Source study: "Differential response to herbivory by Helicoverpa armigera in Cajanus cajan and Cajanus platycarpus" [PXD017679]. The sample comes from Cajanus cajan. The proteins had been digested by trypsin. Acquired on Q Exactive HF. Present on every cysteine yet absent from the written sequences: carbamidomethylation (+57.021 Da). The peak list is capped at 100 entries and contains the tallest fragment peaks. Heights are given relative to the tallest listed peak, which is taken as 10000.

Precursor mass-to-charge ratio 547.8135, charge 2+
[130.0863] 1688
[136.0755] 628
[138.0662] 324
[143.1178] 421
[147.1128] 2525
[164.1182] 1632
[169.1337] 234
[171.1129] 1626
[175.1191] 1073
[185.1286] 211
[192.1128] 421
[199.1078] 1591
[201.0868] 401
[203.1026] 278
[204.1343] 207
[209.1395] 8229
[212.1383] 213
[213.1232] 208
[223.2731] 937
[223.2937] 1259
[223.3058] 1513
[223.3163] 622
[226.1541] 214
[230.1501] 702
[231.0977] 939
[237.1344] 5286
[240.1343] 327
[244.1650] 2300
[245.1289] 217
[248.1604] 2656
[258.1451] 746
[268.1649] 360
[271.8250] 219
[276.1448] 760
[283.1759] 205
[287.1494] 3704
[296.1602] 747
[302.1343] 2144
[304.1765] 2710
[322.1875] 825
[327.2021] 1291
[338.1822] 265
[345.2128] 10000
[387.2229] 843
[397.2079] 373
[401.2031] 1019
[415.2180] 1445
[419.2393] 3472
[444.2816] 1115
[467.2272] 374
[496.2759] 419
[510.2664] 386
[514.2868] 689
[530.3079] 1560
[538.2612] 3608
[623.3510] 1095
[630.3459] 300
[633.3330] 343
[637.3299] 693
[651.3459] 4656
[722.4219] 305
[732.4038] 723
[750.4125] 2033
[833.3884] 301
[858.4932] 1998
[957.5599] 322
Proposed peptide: HVTEAIVPTK
Estimated confidence: 99%
Alternatives: n/a
Mods: none | Theoretical neutral mass: 1093.6132 Da | Intensity explained: 65% | Bond coverage: 9 of 9 | Protein match: E3 ubiquitin-protein ligase HERC4 (KK1_013089, A0A151TIC3) | Position in protein: 127-136 | Protein's organism: Cajanus cajan | Observed mass: 1093.612 Da
Peak assignments: y1 at 147.1128, y2 at 248.1604, y3 at 345.2128, y4 at 444.2816, y8 at 858.4932, y9 at 957.5599, b2 at 237.1344, b3 at 338.1822, b4 at 467.2272, b5 at 538.2612, b6 at 651.3459, b7 at 750.4125, y1-NH3 at 130.0863, y2-H2O at 230.1501, y3-H2O at 327.2021, b6-H2O at 633.3330, b7-H2O at 732.4038, a2 at 209.1395, a5 at 510.2664, a6 at 623.3510, a7 at 722.4219, PT-CO internal at 171.1129, AI internal at 185.1286, PT internal at 199.1078, EA internal at 201.0868, TE-CO internal at 203.1026, TE internal at 231.0977, TEA internal at 302.1343, VTEA internal at 401.2031, TEAI internal at 415.2180